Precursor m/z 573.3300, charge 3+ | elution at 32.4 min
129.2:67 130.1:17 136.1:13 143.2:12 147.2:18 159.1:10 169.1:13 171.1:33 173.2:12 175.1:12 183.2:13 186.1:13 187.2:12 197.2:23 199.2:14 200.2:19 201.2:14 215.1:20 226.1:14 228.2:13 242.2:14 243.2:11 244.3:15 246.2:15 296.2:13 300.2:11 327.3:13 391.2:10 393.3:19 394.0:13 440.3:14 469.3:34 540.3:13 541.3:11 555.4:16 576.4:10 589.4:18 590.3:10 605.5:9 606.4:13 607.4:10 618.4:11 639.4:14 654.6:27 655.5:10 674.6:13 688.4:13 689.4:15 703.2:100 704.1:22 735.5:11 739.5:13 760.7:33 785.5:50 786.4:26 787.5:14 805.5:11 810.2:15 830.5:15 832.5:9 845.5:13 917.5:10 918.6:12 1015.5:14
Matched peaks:
147.2 y1
246.2 y2
589.4 y5
688.4 y6
785.5 y7
393.3 y7^2
703.2 y12^2
469.3 y12^3
760.7 y13^2
810.2 y14^2
199.2 b2
805.5 b7
129.2 y1-H2O
228.2 y2-H2O
296.2 b3-H2O
171.1 a2
136.1 imm(Y)
Interpretation: VVDKYSLKPVVDEVK
ID confidence: 99%
Other contenders: none found
Molecular formula: C79H132N18O24; Calculated mass: 1716.9662 Da; Error: +1.2 ppm; Explained intensity: 43%; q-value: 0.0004; Protein match: Phosphoglycerate kinase (A0A913XBW2); Position in protein: 70-84; Taxon: Exaiptasia diaphana; Neutral mass: 1716.968 Da; Order not fixed by the main ion series: K4-L7, V11-E13

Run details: The sample under study is from Exaiptasia diaphana. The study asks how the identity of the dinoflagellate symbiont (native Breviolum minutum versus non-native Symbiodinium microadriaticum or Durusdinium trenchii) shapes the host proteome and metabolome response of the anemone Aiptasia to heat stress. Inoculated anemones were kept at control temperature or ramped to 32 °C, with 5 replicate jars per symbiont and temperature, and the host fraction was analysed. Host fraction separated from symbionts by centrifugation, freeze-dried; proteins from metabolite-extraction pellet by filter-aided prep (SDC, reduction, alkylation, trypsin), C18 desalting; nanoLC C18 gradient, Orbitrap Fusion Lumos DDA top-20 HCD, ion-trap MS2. Sample details: material: host tissue fraction (symbionts removed). Proteins were digested with trypsin. The mass spectrometer used was Orbitrap Fusion Lumos, with HCD as the fragmentation method. Low-resolution MS/MS; allow 0.5 m/z on fragment masses.